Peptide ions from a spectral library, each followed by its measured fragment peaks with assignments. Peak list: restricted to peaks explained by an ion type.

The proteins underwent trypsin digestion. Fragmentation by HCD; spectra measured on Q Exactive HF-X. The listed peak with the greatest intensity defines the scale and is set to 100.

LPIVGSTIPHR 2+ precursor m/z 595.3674
175.121(15) (y1)
183.152(71) (a2)
185.168(9) (internal IV-CO)
187.147(25) (internal TI-CO)
211.147(96) (b2)
213.163(5) (internal IV)
215.142(11) (internal TI)
306.222(3) (b3-H2O)
310.217(25) (internal PIV)
324.233(33) (b3)
367.239(5) (internal PIVG)
392.209(5) (y3-NH3)
395.307(12) (a4)
409.236(35) (y3)
423.303(13) (b4)
433.752(4) (y8^2)
490.296(3) (y9^2)
522.322(7) (y4)
529.818(4) (y10-H2O^2)
530.314(6) (y10-NH3^2)
538.822(44) (y10^2)
623.372(10) (y5)
650.396(5) (b7-H2O)
710.404(18) (y6)
750.400(4) (y7-NH3)
767.426(100) (y7)
866.496(88) (y8)
979.582(36) (y9)
1076.634(6) (y10)
Certainty: almost certain

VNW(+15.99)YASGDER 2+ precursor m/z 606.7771
136.078(23) (imm(Y))
175.121(24) (y1)
197.096(9) (b2-NH3)
214.122(14) (b2)
235.111(15) (internal YA)
304.166(68) (y2)
317.129(16) (internal NW(+15.99))
338.154(21) (internal W(+15.99)Y-CO)
366.150(12) (internal W(+15.99)Y)
399.171(12) (b3-NH3)
416.200(18) (b3)
491.216(22) (y8-H2O^2)
500.216(11) (y8^2)
563.250(52) (y5)
634.288(100) (y6)
797.353(71) (y7)
999.426(29) (y8)
Certainty: highly likely

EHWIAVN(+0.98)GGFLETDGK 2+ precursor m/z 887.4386
110.073(7) (imm(H))
129.104(7) (y1-H2O)
147.115(6) (y1)
204.137(17) (y2)
239.118(5) (a2)
249.102(43) (b2-H2O)
267.113(100) (b2)
319.165(6) (y3)
420.215(16) (y4)
435.184(26) (b3-H2O)
453.194(98) (b3)
538.285(6) (a4)
548.269(13) (b4-H2O)
549.261(16) (y5)
566.281(21) (b4)
619.306(15) (b5-H2O)
637.318(25) (b5)
662.348(8) (y6)
736.388(17) (b6)
866.439(6) (y8)
878.438(6) (parent-H2O^2)
923.459(27) (y9)
1020.482(5) (y10-H2O)
1038.488(55) (y10)
1137.557(23) (y11)
1208.596(42) (y12)
1321.684(20) (y13)
1507.771(14) (y14)
Certainty: almost certain